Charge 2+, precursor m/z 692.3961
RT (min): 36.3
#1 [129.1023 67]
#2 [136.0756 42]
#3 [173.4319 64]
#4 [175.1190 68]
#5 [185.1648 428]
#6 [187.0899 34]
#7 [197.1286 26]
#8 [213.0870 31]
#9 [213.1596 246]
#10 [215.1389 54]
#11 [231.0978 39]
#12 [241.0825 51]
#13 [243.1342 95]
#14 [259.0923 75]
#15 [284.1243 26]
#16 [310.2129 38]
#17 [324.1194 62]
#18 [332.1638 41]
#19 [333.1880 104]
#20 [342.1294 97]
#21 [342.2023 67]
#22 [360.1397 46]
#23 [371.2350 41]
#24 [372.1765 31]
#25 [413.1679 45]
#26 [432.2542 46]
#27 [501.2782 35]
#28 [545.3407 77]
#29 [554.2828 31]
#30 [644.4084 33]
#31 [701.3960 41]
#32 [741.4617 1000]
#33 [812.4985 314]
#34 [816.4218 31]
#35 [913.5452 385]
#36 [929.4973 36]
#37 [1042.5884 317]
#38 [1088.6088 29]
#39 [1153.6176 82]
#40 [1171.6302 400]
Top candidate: VLEETAPVLVSAR (very high, 99%)
Molecular formula: C61H106N16O20
Calculated monoisotopic mass: 1382.7769 Da
Precursor mass error: +0.5 ppm
Matched intensity: 88%
Bond coverage: 10 of 12
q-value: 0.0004
Observed mass: 1382.778 Da
Peaks accounted for:
y1: 175.12
a2: 185.16
internal PV: 197.13
internal ET-H2O: 213.09
b2: 213.16
internal LE-CO: 215.14
internal ET: 231.10
internal EE-H2O: 241.08
internal LE: 243.13
internal EE: 259.09
internal PVL: 310.21
y3: 333.19
internal EET-H2O: 342.13
b3: 342.20
internal EET: 360.14
y7++: 371.24
internal LEE: 372.18
y4: 432.25
y5: 545.34
b5-H2O: 554.28
y6: 644.41
y7: 741.46
y8: 812.50
y9: 913.55
y10: 1042.59
y11-H2O: 1153.62
y11: 1171.63

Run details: Enzyme: trypsin. Measured on Orbitrap Fusion (HCD).